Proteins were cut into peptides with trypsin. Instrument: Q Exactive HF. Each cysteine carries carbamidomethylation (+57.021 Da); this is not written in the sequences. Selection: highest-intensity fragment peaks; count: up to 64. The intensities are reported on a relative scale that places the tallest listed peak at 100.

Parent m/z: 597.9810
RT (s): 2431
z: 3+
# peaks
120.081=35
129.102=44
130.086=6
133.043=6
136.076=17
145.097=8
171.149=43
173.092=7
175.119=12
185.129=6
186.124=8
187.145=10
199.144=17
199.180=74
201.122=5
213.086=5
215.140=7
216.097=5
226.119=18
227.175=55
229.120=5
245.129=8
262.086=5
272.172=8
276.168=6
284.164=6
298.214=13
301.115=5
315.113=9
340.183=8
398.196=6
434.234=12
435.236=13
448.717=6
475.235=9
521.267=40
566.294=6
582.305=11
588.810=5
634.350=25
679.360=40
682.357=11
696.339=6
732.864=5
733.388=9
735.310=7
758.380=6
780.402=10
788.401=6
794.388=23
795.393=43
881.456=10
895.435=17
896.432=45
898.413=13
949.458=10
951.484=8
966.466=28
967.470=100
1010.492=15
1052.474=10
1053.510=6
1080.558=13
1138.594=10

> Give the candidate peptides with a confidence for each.
VVETPQKETTPFYPR
Confidence: 0.99

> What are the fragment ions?
120.081: Imm-F; 136.076: Imm-Y; 171.149: a2; 175.119: y1; 199.144: b2; 272.172: y2; 340.183: y5(2+); 435.236: y3; 582.305: y4; 679.360: y5; 682.357: y11(2+); 780.402: y6; 788.401: y13-H2O(2+); 881.456: y7; 1010.492: y8; 1138.594: y9

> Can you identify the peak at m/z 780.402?
m/z 780.402 is identified as y6, representing the last 6 residues (TPFYPR), charge 1+.